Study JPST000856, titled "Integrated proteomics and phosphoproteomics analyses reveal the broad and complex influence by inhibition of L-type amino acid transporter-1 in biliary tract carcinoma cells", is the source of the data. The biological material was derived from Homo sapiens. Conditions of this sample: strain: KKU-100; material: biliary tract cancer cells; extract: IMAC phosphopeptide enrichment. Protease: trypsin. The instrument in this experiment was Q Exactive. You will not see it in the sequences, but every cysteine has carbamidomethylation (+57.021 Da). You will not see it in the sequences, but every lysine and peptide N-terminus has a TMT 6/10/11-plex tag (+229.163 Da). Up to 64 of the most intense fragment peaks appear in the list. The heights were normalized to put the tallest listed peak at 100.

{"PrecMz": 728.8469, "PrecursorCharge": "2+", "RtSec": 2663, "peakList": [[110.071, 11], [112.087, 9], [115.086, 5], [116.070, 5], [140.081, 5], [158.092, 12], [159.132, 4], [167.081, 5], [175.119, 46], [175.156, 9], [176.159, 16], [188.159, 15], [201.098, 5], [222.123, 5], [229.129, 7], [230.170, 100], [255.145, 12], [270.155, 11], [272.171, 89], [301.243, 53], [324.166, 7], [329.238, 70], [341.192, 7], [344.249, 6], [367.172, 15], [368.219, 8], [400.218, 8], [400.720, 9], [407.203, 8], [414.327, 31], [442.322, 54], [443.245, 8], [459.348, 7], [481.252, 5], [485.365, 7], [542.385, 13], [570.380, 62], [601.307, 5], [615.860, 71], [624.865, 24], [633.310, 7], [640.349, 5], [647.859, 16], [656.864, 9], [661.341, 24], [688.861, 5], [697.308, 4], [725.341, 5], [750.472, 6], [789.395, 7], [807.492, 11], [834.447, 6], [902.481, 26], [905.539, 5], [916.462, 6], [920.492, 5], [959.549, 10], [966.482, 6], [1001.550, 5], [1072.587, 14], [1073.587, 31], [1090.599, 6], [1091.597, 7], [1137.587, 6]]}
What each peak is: 175.119 = y1 +R, 272.171 = y2 +P, 329.238 = b1 +V, 442.322 = b2 +I, 570.380 = b3 +Q, 158.092 = y1-NH3, 255.145 = y2-NH3, 341.192 = y3-H3PO4, 750.472 = b5-CH4SO, 807.492 = b6-CH4SO, 301.243 = a1, 414.327 = a2, 542.385 = a3, 112.087 = immonium R-NH3, 230.170 = cleaved tag
Peptide candidates:
1) VIQPM[+15.9949]GM[+15.9949]S[+79.9663]PR - 0.99
Mods: oxidation on M5, oxidation on M7 and phosphorylation on S8; Calculated monoisotopic mass: 1455.6818 Da; Intensity explained: 53%; Source protein: Chaperone Ric-8A (RIC8A, Q9NPQ8); Location: 495-504; Taxon: Homo sapiens; Precursor neutral mass: 1455.679 Da; Order not fixed by the main ion series: P4-S8